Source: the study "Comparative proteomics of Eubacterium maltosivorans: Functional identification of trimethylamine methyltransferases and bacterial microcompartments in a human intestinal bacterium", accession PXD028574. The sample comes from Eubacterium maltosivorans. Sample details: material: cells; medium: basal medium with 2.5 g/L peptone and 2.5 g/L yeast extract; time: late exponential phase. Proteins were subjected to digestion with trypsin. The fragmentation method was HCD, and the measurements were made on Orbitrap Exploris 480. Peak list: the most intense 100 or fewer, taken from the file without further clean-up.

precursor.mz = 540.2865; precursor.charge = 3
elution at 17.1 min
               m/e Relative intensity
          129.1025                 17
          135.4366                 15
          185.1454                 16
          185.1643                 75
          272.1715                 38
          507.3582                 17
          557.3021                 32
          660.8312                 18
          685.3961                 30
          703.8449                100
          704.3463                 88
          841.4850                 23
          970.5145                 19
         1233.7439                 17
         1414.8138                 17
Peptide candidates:
#1 VISGEYEGVKGVEPR, probability 90%
PTMs: none | Formula: C71H115N19O24 | Calculated mass: 1617.8362 Da | Intensity explained: 74% | Bond coverage: 5 of 14 | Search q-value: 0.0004 | Protein: Pirin family protein (CPZ25_003805, A0A4P9C558) | Organism: Eubacterium maltosivorans | Precursor neutral mass: 1617.838 Da | Order taken from the database: V1-I2, S3-E7, G8-V9, G11-E13, P14-R15
Ions assigned: [(185.1643, "a2"), (272.1715, "y2"), (557.3021, "y5"), (685.3961, "y6"), (703.8449, "y13 2+"), (704.3463, "y13 2+ 13C"), (841.4850, "y8")]